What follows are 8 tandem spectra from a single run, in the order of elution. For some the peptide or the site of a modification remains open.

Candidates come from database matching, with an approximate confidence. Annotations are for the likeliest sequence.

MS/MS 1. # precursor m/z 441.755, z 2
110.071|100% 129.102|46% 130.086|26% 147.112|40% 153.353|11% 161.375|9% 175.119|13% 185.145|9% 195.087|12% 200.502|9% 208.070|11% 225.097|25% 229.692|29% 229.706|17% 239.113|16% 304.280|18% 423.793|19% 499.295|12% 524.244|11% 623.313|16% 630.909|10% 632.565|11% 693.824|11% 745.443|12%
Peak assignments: y1 +K 147.11, y7 745.44, b2 +HT 239.11, b5 +VGE 524.24, b6 +V 623.31, y1-H2O 129.10, y1-NH3 130.09, immonium H 110.07
Shortlist:
  HTVGEVIK	0.90
Calculated monoisotopic mass: 881.4971 Da | Cleavages seen: 5 of 7 | Observed mass: 881.495 Da

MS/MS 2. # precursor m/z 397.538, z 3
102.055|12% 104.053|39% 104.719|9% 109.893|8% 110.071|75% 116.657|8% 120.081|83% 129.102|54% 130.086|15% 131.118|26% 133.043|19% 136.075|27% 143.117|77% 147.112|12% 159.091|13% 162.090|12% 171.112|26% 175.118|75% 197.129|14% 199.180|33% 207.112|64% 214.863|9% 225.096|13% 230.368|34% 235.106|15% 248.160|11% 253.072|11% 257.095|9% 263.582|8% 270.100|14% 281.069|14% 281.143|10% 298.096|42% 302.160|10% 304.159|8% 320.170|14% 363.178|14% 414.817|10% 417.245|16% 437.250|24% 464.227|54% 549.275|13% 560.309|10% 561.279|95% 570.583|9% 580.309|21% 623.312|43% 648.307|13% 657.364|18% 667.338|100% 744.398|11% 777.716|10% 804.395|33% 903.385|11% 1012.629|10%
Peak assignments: y1 +R 175.12, y2 +E 304.16, y3 +L 417.25, y4 +Y 580.31, y5 +S 667.34, y6 +H 804.40, a2 199.18, immonium E 102.06, immonium H 110.07, immonium C(cam) 133.04, immonium Y 136.08
Shortlist:
  IIC(cam)HSYLER	0.95
Calculated monoisotopic mass: 1189.5914 Da | Cleavages seen: 6 of 8 | Observed mass: 1189.592 Da

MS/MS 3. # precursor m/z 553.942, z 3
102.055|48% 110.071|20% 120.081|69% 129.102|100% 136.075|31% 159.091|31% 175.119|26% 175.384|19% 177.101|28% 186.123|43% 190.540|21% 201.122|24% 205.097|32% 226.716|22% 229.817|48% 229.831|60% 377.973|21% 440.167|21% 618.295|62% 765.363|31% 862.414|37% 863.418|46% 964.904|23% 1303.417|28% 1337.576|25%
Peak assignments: no assignments
Shortlist: unidentified
Observed mass: 1658.804 Da

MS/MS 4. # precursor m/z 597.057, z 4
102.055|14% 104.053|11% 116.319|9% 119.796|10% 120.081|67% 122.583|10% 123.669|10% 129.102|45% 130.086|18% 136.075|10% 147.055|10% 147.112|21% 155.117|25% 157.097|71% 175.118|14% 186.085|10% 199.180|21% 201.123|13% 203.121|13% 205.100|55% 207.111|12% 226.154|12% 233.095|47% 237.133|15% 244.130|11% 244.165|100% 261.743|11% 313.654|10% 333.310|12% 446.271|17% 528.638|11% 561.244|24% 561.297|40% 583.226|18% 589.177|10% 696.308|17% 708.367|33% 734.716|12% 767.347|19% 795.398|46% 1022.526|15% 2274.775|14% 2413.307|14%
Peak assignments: no assignments
Shortlist: no reliable match
Observed mass: 2384.199 Da

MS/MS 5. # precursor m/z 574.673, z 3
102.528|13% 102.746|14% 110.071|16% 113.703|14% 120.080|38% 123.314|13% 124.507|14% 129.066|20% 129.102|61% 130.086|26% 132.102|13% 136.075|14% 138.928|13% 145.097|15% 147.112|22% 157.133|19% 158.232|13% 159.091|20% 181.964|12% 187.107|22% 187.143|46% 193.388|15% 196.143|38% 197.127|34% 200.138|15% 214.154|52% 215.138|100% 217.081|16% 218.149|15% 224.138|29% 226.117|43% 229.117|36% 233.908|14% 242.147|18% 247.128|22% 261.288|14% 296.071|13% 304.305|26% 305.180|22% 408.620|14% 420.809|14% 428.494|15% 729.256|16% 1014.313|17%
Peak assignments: y1 +K 147.11, y2 +A 218.15, y3 +S 305.18, b2 +QL 242.15, y1-H2O 129.10, y1-NH3 130.09, y2-H2O 200.14, b2-H2O 224.14, a2 214.15, immonium F 120.08
Shortlist:
  QLPQVPRPLQLFSAK	0.65
Observed mass: 1720.997 Da

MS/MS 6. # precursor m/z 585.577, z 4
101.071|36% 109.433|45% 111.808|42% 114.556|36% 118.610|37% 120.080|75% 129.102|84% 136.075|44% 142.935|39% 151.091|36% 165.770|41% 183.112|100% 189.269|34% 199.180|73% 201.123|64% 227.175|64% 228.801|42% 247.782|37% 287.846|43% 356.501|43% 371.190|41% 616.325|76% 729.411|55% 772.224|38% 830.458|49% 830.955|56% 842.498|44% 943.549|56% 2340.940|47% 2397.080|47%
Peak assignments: no assignments
Shortlist: unassigned
Observed mass: 2338.279 Da

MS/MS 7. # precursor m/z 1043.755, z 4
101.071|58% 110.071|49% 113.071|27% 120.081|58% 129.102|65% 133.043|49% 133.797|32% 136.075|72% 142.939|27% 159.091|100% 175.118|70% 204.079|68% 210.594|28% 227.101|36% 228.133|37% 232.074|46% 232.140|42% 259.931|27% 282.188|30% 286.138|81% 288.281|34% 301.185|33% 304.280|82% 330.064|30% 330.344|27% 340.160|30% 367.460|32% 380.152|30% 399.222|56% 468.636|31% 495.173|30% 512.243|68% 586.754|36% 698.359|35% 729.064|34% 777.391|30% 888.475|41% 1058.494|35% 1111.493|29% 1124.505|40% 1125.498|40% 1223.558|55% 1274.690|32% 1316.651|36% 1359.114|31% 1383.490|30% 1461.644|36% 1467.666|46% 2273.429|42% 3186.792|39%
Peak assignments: no assignments
Shortlist: no reliable match
Observed mass: 4170.991 Da

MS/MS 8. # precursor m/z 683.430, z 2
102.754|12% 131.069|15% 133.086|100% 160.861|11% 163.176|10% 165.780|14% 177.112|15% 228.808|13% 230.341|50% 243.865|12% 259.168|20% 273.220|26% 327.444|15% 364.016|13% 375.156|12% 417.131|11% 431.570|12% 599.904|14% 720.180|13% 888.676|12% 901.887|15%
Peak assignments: no assignments
Shortlist: unidentified
Observed mass: 1364.845 Da

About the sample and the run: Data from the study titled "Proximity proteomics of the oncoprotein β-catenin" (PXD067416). Source species: Homo sapiens. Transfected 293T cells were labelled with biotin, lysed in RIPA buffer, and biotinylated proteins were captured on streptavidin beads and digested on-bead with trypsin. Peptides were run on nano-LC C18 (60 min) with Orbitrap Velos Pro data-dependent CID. Sample conditions: strain: HEK293T; material: cells, streptavidin pull-down of biotinylated proteins; treatment: biotin; dose: 500 µM biotin; time: 0.5 h biotin labelling; medium: DMEM with 10% fetal bovine serum. The proteins were cleaved with trypsin. Fragmentation: HCD; instrument: LTQ Orbitrap Velos.